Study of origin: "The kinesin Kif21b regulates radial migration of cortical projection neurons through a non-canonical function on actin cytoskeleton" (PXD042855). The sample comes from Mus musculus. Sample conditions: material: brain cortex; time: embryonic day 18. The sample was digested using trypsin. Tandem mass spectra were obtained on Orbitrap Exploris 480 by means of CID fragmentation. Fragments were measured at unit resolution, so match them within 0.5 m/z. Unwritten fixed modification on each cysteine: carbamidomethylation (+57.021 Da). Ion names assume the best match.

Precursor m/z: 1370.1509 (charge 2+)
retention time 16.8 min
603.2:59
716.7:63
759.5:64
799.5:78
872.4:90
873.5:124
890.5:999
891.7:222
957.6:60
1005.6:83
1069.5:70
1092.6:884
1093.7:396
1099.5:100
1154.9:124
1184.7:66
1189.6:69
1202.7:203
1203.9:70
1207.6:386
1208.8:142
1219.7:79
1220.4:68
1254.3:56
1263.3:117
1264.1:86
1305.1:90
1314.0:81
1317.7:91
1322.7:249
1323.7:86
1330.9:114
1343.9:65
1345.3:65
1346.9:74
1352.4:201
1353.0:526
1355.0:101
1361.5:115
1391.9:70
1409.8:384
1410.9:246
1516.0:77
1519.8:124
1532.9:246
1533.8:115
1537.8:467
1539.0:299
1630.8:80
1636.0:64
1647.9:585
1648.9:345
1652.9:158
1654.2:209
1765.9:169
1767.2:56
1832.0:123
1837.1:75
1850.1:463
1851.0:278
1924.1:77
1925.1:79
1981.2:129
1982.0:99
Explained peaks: 716.7 (y6), 890.5 (y8), 1005.6 (y9), 1092.6 (y10), 1207.6 (y11), 1322.7 (y12), 1409.8 (y13), 1537.8 (y14), 1652.9 (y15), 1765.9 (y16), 1837.1 (y17), 1924.1 (y18), 1981.2 (y19), 1219.7 (y23^2), 1263.3 (y24^2), 1314.0 (y25^2), 759.5 (b7), 1202.7 (b12), 1330.9 (b13), 1532.9 (b15), 1647.9 (b16), 1850.1 (b18), 873.5 (y8-NH3), 1189.6 (y11-H2O), 1519.8 (y14-H2O), 1254.3 (y24-H2O^2), 799.5 (b8-NH3), 957.6 (b10-NH3), 1184.7 (b12-H2O), 1630.8 (b16-NH3), 1361.5 (parent-H2O^2), 891.7 (y8 13C), 1093.7 (y10 13C), 1203.9 (b12 13C), 1208.8 (y11 13C), 1323.7 (y12 13C), 1410.9 (y13 13C), 1533.8 (b15 13C), 1648.9 (b16 13C), 1851.0 (b18 13C), 1925.1 (y18 13C), 1982.0 (y19 13C)
Hits:
- LTSNQSQGSALDKSDDSDSSLSEVLR (prob. 0.99)
Monoisotopic mass: 2738.2842 Da
Error: +1.1 ppm
Intensity explained: 77%
From protein: Kinesin-like protein KIF21B (Kif21b, Q9QXL1)
Observed mass: 2738.287 Da
Order not fixed by the main ion series: N4-Q7, L21-R26